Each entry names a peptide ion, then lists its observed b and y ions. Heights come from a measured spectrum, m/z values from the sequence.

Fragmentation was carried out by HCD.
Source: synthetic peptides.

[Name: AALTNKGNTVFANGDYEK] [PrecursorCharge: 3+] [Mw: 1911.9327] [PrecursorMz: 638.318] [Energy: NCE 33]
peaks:
143.081;18 b2 / 147.113;16 y1 / 256.166;10 b3 / 276.155;8 y2 / 357.213;4 b4
436.235;10 b9^2+ / 439.219;22 y3 / 471.256;2 b5 / 472.211;3 y8^2+ / 554.246;6 y4
611.267;19 y5 / 721.849;6 y13^2+ / 725.310;42 y6 / 770.416;13 b8 / 778.871;5 y14^2+
796.347;48 y7 / 829.394;11 y15^2+ / 871.463;33 b9 / 885.936;10 y16^2+ / 921.455;5 y17^2+
943.416;100 y8 / 970.532;7 b10 / 1042.484;6 y9 / 1314.596;6 y12
//

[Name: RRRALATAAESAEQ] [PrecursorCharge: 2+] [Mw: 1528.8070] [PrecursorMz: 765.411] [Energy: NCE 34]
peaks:
147.076;11 y1 / 276.119;3 y2 / 313.210;6 b2 / 434.188;1 y4 / 469.311;4 b3
484.299;3 b9^2+ / 548.820;20 b10^2+ / 592.336;2 b11^2+ / 627.855;13 b12^2+ / 687.360;6 y13^2+
692.376;100 b13^2+ / 1217.612;6 y12 / 1373.713;2 y13
//

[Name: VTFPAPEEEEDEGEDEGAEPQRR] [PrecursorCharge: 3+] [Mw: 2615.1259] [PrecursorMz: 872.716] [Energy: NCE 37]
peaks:
175.119;41 y1 / 201.123;29 b2 / 278.669;17 y4^2+ / 407.220;18 y7^2+ / 471.741;45 y8^2+
556.331;38 y4 / 622.287;28 y11^2+ / 686.808;69 y12^2+ / 744.321;37 y13^2+ / 808.843;30 y14^2+
813.433;17 y7 / 873.364;34 y15^2+ / 937.885;54 y16^2+ / 942.475;40 y8 / 1002.407;36 y17^2+
1050.933;100 y18^2+ / 1086.452;29 y19^2+ / 1134.978;60 y20^2+
//

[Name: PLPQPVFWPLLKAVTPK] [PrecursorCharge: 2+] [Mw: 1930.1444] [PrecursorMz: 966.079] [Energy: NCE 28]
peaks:
147.113;1 y1 / 211.144;13 b2 / 244.166;16 y2 / 308.197;4 b3 / 345.213;10 y3
436.255;20 b4 / 515.319;3 y5 / 632.377;3 b6 / 643.414;2 y6 / 650.395;5 y11^2+
748.455;67 y13^2+ / 779.445;4 b7 / 812.485;3 y14^2+ / 861.011;100 y15^2+ / 917.553;11 y16^2+
965.524;6 b8 / 966.635;80 y9 / 1152.714;18 y10 / 1288.745;2 b11 / 1299.782;16 y11
1398.851;4 y12 / 1495.904;56 y13 / 1586.946;4 b14 / 1623.962;3 y14 / 1721.015;5 y15
//

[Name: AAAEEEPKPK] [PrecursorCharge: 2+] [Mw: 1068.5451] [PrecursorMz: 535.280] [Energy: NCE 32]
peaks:
143.081;73 b2 / 214.119;25 b3 / 244.166;63 y2 / 464.243;25 y8^2+ / 469.313;89 y4
499.761;27 y9^2+ / 727.398;34 y6 / 856.441;28 y7 / 927.478;100 y8
//

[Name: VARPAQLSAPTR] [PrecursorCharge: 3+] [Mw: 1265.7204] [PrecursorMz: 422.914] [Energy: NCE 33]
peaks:
164.111;1 b3^2+ / 171.113;8 b2 / 175.119;24 y1 / 187.113;20 y3^2+ / 222.632;2 y4^2+
248.156;5 b5^2+ / 266.148;1 y5^2+ / 276.167;8 y2 / 312.185;23 b6^2+ / 327.214;14 b3
368.727;4 b7^2+ / 373.219;73 y3 / 412.243;2 b8^2+ / 424.267;1 b4 / 444.257;42 y4
470.764;1 y9^2+ / 495.304;36 b5 / 531.289;100 y5 / 548.815;9 y10^2+ / 584.333;23 y11^2+
623.362;75 b6 / 644.373;29 y6 / 736.446;7 b7 / 772.431;1 y7 / 823.478;2 b8
843.468;1 y8 / 894.516;1 b9 / 940.521;2 y9
//

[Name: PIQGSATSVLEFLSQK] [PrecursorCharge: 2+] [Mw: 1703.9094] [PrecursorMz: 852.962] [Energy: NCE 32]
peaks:
147.113;22 y1 / 211.144;100 b2 / 275.171;12 y2 / 339.203;88 b3 / 362.203;75 y3
396.224;16 b4 / 475.287;37 y4 / 483.256;15 b5 / 554.293;10 b6 / 622.356;58 y5
655.341;8 b7 / 655.354;8 y12^2+ / 742.373;8 b8 / 751.398;48 y6 / 864.483;57 y7
963.551;24 y8 / 1050.583;50 y9 / 1083.568;9 b11 / 1151.631;52 y10 / 1222.668;24 y11
1230.636;8 b12 / 1309.700;14 y12 / 1366.721;72 y13 / 1494.780;33 y14
//

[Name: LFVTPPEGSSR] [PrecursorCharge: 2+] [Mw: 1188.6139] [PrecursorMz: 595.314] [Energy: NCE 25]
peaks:
175.119;1 y1 / 261.160;59 b2 / 316.654;1 y6^2+ / 360.228;21 b3 / 365.180;62 y7^2+
406.204;2 y4 / 415.704;10 y8^2+ / 461.276;23 b4 / 465.238;2 y9^2+ / 535.247;1 y5
538.772;2 y10^2+ / 558.329;1 b5 / 632.300;9 y6 / 729.353;100 y7 / 784.424;1 b7
830.400;48 y8 / 928.477;1 b9 / 929.469;36 y9 / 1076.537;2 y10
//